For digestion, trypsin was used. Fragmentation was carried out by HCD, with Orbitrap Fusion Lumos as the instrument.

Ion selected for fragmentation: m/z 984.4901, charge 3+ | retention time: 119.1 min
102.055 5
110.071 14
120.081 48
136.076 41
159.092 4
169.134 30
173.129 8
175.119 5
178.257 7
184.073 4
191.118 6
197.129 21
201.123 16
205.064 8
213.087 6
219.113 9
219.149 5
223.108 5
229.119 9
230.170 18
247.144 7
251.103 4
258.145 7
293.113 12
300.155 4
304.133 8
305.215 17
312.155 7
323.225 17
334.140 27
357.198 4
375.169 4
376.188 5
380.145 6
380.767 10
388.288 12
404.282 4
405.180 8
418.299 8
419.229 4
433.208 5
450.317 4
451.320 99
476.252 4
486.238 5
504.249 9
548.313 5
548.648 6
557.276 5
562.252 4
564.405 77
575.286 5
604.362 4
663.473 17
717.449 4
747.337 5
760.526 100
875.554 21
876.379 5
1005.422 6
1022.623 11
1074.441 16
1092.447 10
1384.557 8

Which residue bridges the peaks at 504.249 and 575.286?
The distance between the peaks is 71.037, which fits the residue mass of alanine (A), 71.037.

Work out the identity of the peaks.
{"102.055": "imm(E)", "120.081": "imm(F)", "136.076": "imm(Y)", "169.134": "int PV-CO", "173.129": "a2", "191.118": "int FA-CO", "197.129": "int PV", "201.123": "b2", "205.064": "int GM(+15.99)", "213.087": "int DP", "219.113": "int FA", "219.149": "int VF-CO", "223.108": "int SY-CO", "229.119": "int EV", "247.144": "int VF", "251.103": "int SY", "258.145": "b3", "293.113": "int YE", "300.155": "int ADL", "304.133": "int VGM(+15.99)", "305.215": "cleaved tag", "312.155": "int DPV", "334.140": "int FAD", "375.169": "int GM(+15.99)VA", "376.188": "int EVF", "380.145": "int ESY", "380.767": "y4 2+", "405.180": "b4", "433.208": "int VFAD", "451.320": "y1", "476.252": "a5", "486.238": "b5-H2O", "504.249": "b5", "557.276": "b6-H2O", "564.405": "y2", "575.286": "b6", "663.473": "y3", "747.337": "b8", "760.526": "y4", "875.554": "y5", "876.379": "b9", "1005.422": "b10", "1022.623": "y6", "1074.441": "b11-H2O", "1092.447": "b11", "1384.557": "b13"}

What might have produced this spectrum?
{"TVGM(+15.99)VAGDEESYEVFADLFDPVIK(+304.21)": "99%"}